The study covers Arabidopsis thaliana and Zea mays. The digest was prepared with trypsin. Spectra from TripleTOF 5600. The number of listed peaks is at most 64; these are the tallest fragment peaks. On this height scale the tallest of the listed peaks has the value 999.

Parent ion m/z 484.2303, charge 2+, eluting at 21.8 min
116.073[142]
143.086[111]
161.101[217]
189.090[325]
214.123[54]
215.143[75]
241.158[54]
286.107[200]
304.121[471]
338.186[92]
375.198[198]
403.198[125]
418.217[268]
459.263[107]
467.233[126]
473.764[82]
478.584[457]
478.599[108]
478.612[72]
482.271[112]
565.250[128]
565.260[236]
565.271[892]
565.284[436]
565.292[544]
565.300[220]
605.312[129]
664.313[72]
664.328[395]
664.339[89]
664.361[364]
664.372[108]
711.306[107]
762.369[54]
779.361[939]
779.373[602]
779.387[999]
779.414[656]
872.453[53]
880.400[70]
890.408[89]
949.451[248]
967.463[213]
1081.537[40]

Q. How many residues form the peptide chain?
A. A total of 8 residues.

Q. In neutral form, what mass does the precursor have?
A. Subtract 1.00728 from the m/z and multiply the result by 2: 966.446 Da.

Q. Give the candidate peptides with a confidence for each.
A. STDVFNER
Assignment confidence: high

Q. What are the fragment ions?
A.
- a2, 161.101
- b2, 189.090
- b3-H2O, 286.107
- b3, 304.121
- a4, 375.198
- b4, 403.198
- y3, 418.217
- y4, 565.271
- b6, 664.313
- y5, 664.339
- y6-NH3, 762.369
- y6, 779.373
- y7, 880.400
- precursor, 967.463

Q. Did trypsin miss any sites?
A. The peptide contains none.

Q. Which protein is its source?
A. Lung seven transmembrane receptor family protein (ZEAMMB73_Zm00001d005817, A0A1D6ER19, Zea mays), residues 482 to 489 (other genes whose proteins hold it: 4).